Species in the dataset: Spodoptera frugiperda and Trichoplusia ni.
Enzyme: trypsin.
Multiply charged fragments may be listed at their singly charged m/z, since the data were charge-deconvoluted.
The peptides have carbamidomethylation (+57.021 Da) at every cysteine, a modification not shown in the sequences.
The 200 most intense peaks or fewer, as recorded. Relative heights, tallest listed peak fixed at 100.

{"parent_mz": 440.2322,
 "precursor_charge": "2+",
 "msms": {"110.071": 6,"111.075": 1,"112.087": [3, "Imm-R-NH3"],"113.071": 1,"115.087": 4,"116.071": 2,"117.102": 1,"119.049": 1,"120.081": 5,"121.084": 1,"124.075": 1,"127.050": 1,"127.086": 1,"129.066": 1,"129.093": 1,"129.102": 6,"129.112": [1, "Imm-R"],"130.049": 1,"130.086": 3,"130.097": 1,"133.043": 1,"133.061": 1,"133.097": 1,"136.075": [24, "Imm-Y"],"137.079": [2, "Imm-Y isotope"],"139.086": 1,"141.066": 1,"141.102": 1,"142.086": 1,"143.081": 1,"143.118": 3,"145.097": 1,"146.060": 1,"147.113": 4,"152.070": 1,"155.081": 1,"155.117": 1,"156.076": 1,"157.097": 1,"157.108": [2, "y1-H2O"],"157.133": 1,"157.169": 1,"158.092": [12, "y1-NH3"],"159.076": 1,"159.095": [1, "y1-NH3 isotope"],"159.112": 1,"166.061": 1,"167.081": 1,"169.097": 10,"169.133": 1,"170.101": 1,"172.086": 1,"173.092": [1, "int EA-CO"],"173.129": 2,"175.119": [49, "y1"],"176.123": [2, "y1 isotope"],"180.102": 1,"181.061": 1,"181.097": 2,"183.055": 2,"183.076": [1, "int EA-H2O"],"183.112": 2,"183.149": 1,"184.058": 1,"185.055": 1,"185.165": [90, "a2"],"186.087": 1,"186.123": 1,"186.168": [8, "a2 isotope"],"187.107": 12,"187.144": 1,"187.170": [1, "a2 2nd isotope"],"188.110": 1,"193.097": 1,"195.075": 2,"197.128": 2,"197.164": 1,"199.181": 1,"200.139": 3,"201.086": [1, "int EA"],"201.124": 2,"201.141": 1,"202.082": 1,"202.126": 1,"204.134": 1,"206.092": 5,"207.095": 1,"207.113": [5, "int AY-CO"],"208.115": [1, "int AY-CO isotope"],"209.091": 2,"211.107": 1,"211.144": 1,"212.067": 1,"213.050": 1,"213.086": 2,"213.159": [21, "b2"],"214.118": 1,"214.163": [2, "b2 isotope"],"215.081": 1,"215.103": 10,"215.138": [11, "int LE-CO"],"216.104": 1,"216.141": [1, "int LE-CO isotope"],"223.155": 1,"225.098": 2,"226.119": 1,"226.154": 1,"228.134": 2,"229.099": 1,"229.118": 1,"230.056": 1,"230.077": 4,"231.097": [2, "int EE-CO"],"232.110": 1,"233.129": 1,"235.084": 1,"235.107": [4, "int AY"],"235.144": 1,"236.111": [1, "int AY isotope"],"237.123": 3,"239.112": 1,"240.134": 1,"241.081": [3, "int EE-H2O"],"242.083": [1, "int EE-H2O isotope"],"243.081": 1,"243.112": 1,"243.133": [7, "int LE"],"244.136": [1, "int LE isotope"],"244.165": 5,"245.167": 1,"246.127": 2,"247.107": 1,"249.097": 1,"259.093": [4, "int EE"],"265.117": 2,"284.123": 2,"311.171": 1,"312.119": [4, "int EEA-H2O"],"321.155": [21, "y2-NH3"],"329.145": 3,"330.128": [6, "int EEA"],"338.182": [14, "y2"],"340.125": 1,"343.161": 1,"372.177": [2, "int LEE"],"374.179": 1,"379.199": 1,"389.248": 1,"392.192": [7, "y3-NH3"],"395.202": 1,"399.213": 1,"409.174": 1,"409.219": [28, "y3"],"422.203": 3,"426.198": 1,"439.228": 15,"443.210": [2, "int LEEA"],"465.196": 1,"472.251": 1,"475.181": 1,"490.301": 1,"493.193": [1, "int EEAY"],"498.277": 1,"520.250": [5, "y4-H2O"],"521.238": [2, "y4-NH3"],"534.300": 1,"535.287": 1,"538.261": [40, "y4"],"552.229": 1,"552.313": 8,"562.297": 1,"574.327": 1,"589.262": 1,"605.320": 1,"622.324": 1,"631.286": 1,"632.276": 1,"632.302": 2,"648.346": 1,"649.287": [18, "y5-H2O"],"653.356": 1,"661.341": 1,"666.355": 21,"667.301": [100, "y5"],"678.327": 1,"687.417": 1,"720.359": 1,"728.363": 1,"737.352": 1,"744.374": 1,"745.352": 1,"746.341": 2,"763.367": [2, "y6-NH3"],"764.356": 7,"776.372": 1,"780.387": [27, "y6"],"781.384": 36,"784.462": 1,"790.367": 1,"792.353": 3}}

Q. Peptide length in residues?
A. Residues: 7.

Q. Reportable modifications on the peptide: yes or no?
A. None to report.

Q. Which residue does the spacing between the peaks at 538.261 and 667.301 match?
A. The two peaks differ by 129.040; this matches glutamate (E), residue mass 129.043.

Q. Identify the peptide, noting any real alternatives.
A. VLEEAYR
How sure: 99%

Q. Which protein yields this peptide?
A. 2-methoxy-6-polyprenyl-1,4-benzoquinol methylase, mitochondrial (LOC118274460, A0A9R0DCN3, Spodoptera frugiperda), residues 206 to 212 (shared; other genes: 2).

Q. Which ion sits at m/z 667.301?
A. m/z: 667.301 | Ion: y5 | Description: the last 5 residues (EEAYR), charge 1+

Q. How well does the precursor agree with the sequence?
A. theoretical_mz=440.2322; error=+0.1 ppm.